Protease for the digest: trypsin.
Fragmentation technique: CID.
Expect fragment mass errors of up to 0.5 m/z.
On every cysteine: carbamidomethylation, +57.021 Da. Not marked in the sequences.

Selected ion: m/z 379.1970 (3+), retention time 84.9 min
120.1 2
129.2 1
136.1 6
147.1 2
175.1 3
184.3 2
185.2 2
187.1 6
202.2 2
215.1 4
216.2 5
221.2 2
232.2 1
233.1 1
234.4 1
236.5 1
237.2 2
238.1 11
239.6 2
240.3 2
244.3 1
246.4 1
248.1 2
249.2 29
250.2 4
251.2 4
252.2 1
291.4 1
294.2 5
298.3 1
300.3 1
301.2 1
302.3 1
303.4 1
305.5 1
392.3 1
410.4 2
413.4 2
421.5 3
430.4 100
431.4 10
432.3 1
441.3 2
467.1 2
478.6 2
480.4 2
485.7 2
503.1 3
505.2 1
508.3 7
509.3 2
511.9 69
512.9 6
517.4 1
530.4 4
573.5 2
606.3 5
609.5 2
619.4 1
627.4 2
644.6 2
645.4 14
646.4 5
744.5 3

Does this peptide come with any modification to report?
None.

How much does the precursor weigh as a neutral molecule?
By the relation M = (m/z − 1.00728) × 3, M is 1134.569 Da.

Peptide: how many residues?
9 residues in total.

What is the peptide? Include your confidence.
LYDVDVHFK, very strong, 99%

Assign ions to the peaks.
294.2 = y2, 530.4 = y4, 645.4 = y5, 744.5 = y6, 430.4 = y7^2, 511.9 = y8^2, 606.3 = b5, 249.2 = a2 or y6^3, 120.1 = imm. F, 136.1 = imm. Y, 646.4 = y5 isotope

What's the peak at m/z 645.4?
The peak at m/z 645.4 comes from y5, that is, the last 5 residues (DVHFK), charge 1+.

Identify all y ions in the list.
y2, y4, y5, y6, y7 and y8.

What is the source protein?
tRNA (N6-threonylcarbamoyladenosine(37)-N6)-methyltransferase TrmO (B9G79_16065, A0A1Z3NBX4, Bdellovibrio bacteriovorus), residues 210 to 218.